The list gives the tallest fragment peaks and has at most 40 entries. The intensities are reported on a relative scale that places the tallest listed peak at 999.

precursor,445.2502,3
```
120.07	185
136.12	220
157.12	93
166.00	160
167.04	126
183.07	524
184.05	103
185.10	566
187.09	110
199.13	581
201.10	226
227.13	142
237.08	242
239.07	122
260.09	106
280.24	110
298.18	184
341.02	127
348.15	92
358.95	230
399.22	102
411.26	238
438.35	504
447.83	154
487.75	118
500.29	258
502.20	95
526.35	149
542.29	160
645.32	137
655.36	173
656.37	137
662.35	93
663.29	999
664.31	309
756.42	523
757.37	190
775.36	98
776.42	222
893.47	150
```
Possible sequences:
1. EVIVHTEDIIR[Label:13C(6)15N(4)]	99%
Formula: C52[13C]6H98N12[15N]4O19 | Explained intensity: 35% | Cleavages seen: 7 of 10 | Precursor neutral mass: 1332.729 Da | Order not shown by the fragments: E1-V4
Annotation: y1 (185.10); y2 (298.18); y3 (411.26); y4 (526.35); y5 (655.36); y6 (756.42); y7 (893.47); y2-H2O (280.24); y7-H2O++ (438.35); y8-H2O++ (487.75); a2 (201.10); y6 isotope (757.37)

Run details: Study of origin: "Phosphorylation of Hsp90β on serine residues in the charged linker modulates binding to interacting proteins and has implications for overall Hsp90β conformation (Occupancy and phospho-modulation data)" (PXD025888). This sample is of Homo sapiens origin. Analysis was carried out on Orbitrap Fusion. Low-resolution MS/MS; allow 0.5 m/z on fragment masses.